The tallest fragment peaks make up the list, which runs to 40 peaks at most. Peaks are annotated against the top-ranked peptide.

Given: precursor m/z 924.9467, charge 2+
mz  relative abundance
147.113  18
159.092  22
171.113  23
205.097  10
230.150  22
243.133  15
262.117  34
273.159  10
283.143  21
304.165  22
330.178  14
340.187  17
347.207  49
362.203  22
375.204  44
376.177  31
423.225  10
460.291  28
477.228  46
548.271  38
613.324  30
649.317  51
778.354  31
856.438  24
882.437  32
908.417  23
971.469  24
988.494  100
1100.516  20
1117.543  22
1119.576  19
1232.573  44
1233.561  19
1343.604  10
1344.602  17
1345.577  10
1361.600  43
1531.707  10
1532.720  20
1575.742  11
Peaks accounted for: 376.177 y3 +KDN, 477.228 y4 +T, 548.271 y5 +A, 649.317 y6 +T, 778.354 y7 +E, 988.494 y9 +PL, 1117.543 y10 +E, 1232.573 y11 +D, 1361.600 y12 +E, 1531.707 y14 +GL, 171.113 b2 +LG, 375.204 b4 +FG, 971.469 y9-NH3, 1100.516 y10-NH3, 1343.604 y12-H2O, 1344.602 y12-NH3, 347.207 a4, 205.097 int GF, 230.150 int TK, 243.133 int LE, 262.117 int GFG, 340.187 int EPL
Proposed sequence: LGFGLEDEPLETATKDN
Assignment confidence: 0.99
Theoretical neutral mass: 1847.8789 Da; Explained intensity: 66%; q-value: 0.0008; Protein: Erlin-2 (Erlin2, B5DEH2); Position in protein: 323-339; Protein's organism: Rattus norvegicus; Stretches of unproven order: L1-G2, P9-L10, K15-N17

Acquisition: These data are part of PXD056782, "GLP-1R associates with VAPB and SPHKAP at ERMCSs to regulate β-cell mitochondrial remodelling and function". The sample was obtained from Rattus norvegicus. The study asks how the activated GLP-1 receptor in pancreatic beta cells links to mitochondrial remodelling. Anti-FLAG co-immunoprecipitates from rat INS-1 832/3 cells stably expressing SNAP/FLAG-tagged human GLP-1R were analysed by label-free LC-MS/MS to define receptor interactors under vehicle versus brief agonist stimulation. Sample details: material: beta cell line (insulinoma cells); extract: anti-FLAG co-immunoprecipitate, on-bead tryptic digest. Proteolysis: trypsin. Precursors were fragmented using HCD; instrument: Q Exactive.